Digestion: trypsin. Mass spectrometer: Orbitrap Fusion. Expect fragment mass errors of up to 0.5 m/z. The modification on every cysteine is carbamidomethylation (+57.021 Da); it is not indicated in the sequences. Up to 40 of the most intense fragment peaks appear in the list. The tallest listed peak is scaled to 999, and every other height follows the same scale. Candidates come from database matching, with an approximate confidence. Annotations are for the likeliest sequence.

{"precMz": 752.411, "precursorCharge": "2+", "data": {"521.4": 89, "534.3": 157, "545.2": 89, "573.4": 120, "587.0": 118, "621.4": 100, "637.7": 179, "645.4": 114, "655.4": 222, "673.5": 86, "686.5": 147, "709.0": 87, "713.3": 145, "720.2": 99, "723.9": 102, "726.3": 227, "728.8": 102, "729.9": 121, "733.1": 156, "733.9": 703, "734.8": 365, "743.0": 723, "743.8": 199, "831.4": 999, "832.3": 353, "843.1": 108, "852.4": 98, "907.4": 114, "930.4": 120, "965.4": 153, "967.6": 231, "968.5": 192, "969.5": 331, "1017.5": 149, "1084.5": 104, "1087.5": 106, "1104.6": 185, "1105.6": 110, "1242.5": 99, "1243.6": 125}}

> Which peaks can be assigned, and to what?
521.4 (y5), 645.4 (y13^2+ or a7), 655.4 (b7-18), 673.5 (b7), 743.0 (precursor-18^2+), 831.4 (y8), 832.3 (y8 isotope), 930.4 (y9), 965.4 (b10-18), 1017.5 (y10), 1087.5 (y11-17), 1104.6 (y11), 1105.6 (y11 isotope), 1243.6 (b12)

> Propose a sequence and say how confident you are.
LTGQSSVPNVFIGGK
Posterior probability: 0.99

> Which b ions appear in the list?
b7 and b12.

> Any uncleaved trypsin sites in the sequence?
No site was missed.

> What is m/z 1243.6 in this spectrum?
m/z 1243.6: b12, the first 12 residues (LTGQSSVPNVFI), charge 1+.

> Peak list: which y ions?
y5, y8, y9, y10 and y11.